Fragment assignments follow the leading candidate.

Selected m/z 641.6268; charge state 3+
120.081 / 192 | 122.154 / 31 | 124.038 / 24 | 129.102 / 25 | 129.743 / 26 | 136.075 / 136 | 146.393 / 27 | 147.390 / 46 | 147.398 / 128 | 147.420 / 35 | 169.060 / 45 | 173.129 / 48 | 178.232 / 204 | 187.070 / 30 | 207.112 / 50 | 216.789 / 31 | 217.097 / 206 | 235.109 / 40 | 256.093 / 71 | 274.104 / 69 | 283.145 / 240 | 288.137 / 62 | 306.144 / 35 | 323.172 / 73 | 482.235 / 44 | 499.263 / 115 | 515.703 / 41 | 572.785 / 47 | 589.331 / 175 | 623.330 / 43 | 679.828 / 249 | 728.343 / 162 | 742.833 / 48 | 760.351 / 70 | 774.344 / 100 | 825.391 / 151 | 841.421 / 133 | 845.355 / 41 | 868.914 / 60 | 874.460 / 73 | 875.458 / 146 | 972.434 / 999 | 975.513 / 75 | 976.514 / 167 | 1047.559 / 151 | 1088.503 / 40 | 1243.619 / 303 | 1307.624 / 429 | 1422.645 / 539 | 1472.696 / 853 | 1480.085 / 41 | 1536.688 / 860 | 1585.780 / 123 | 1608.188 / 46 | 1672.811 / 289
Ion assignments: y4 482.235, y7 841.421, y8^2+ 499.263, y9^2+ 572.785, y10 1307.624, y11 1422.645, y12 1536.688, y13^2+ 825.391, y14^2+ 868.914, b2 187.070, b3 274.104, y10-CH4SO 1243.619, y12-CH4SO 1472.696, y13-CH4SO 1585.780, y14-CH4SO 1672.811, b2-H2O 169.060, b3-H2O 256.093, Y immonium 136.075
Assignment: EGSLNDYM[Oxidation]RPYVYGSR (0.99)
Monoisotopic mass: 1921.8629 Da | Precursor mass error: -2.2 ppm | Intensity explained: 51% | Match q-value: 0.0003 | Protein's organism: Trichoplusia ni | Order not fixed by the main ion series: E1-G2, P10-V12, Y13-R16

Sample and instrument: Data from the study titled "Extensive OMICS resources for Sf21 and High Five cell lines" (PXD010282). Species in the dataset: Spodoptera frugiperda and Trichoplusia ni. Cleaved with trypsin. Multiply charged fragments may be listed at their singly charged m/z, since the data were charge-deconvoluted.